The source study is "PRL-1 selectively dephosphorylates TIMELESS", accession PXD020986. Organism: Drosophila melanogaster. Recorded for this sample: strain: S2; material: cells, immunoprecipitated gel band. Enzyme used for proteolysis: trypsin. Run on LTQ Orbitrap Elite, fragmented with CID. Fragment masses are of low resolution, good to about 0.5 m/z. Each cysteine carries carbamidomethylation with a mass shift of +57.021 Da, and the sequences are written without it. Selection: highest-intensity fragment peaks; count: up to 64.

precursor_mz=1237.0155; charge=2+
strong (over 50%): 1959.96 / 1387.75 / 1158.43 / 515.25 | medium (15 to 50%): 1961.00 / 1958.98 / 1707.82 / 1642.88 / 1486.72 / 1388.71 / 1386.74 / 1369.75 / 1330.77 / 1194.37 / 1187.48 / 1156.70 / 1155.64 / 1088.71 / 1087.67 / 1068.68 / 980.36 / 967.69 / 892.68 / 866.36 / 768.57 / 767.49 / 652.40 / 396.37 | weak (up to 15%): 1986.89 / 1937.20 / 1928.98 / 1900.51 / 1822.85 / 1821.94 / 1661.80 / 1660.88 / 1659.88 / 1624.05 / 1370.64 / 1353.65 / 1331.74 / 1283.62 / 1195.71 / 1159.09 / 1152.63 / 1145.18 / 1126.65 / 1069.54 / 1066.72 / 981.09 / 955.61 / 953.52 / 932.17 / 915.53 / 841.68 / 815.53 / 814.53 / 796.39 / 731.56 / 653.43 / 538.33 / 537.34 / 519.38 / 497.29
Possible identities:
1. TGPSGDPSDCIGSSSTTVDDEGFGK | highly likely
Modifications: only the fixed ones | Elemental formula: C99H153N27O45S | Theoretical neutral mass: 2472.0235 Da | Share of listed intensity explained: 57% | Bond coverage: 11 of 24 | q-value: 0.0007 | Protein: Protein timeless (tim, P49021) | Position in protein: 1223-1247 | Organism: Drosophila melanogaster | Measured neutral mass: 2472.016 Da
Identified fragments: 537.34 y5; 652.40 y6; 767.49 y7; 866.36 y8; 967.69 y9; 1068.68 y10; 1155.64 y11; 1386.74 y14; 1659.88 y16; 1958.98 y19; 980.36 y19^2+; 1158.43 y23^2+; 515.25 b6; 814.53 b9; 1087.67 b11; 1821.94 b19; 519.38 y5-H2O; 1369.75 y14-NH3; 1642.88 y16-NH3; 497.29 b6-H2O; 796.39 b9-H2O; 1126.65 b12-H2O; 1387.75 b15-H2O; 768.57 y7 isotope; 1088.71 b11 isotope; 1156.70 y11 isotope; 1370.64 y14-NH3 isotope; 1388.71 b15-H2O isotope; 1660.88 y16 isotope; 1822.85 b19 isotope